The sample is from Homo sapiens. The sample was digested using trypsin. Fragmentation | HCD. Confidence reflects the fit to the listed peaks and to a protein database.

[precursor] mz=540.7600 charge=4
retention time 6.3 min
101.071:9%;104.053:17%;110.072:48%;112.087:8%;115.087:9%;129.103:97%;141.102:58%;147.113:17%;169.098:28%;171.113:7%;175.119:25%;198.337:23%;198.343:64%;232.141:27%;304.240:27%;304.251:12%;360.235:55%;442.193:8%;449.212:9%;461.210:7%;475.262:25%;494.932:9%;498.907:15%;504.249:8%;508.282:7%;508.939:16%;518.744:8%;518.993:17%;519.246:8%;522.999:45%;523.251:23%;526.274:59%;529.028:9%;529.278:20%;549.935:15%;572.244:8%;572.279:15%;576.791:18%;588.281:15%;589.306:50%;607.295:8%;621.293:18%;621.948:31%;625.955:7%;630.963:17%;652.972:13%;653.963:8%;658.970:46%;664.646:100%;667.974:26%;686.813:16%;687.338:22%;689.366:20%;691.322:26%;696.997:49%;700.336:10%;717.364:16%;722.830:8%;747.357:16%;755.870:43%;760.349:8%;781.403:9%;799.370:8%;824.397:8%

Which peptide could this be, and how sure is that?
APTENHHNRGPTMQNDGRK
Confidence: confident

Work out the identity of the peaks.
* 147.113 = y1
* 360.235 = y3
* 475.262 = y4
* 589.306 = y5
* 717.364 = y6
* 687.338 = y12^2
* 755.870 = y13^2
* 504.249 = y13^3
* 824.397 = y14^2
* 549.935 = y14^3
* 630.963 = y16^3
* 664.646 = y17^3
* 696.997 = y18^3
* 522.999 = y18^4
* 169.098 = b2
* 129.103 = y1-H2O
* 572.279 = y5-NH3
* 700.336 = y6-NH3
* 747.357 = y13-NH3^2
* 442.193 = b8-H2O^2
* 141.102 = a2
* 101.071 = immonium Q
* 104.053 = immonium M
* 110.072 = immonium H
* 112.087 = immonium R-NH3
* 523.251 = y18^4 13C